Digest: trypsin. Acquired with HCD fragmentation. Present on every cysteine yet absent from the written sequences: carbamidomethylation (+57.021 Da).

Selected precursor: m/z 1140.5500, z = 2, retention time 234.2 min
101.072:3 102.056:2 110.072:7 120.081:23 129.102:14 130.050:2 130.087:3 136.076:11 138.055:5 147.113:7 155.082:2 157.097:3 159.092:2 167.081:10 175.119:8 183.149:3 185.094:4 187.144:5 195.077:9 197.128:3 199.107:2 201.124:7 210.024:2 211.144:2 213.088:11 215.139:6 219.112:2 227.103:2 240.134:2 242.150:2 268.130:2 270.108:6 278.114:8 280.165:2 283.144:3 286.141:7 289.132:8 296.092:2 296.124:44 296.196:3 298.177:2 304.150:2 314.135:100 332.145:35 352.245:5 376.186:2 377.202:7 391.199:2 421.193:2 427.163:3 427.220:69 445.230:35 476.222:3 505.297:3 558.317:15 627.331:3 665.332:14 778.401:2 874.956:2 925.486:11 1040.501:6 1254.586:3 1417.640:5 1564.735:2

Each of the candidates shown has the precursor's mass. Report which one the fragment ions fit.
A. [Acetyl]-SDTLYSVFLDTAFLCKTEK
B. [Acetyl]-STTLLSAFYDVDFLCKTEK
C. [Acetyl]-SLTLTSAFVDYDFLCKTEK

B fits best.

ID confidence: good
Annotated peaks: 147.11 = y_1; 377.20 = y_3; 505.30 = y_4; 665.33 = y_5; 778.40 = y_6; 925.49 = y_7; 1040.50 = y_8; 1254.59 = y_10; 1417.64 = y_11; 1564.74 = y_12; 130.05 = b_1; 332.15 = b_3; 445.23 = b_4; 558.32 = b_5; 129.10 = y_1-H2O; 130.09 = y_1-NH3; 213.09 = b_2-H2O; 314.14 = b_3-H2O; 427.22 = b_4-H2O; 627.33 = b_6-H2O; 102.06 = a_1; 304.15 = a_3; 187.14 = int(TL-CO); 197.13 = int(TL-H2O); 201.12 = int(LS); 215.14 = int(TL); 219.11 = int(AF); 289.13 = int(CK); 376.19 = int(DFL); 421.19 = int(FLC); 120.08 = F immonium; 136.08 = Y immonium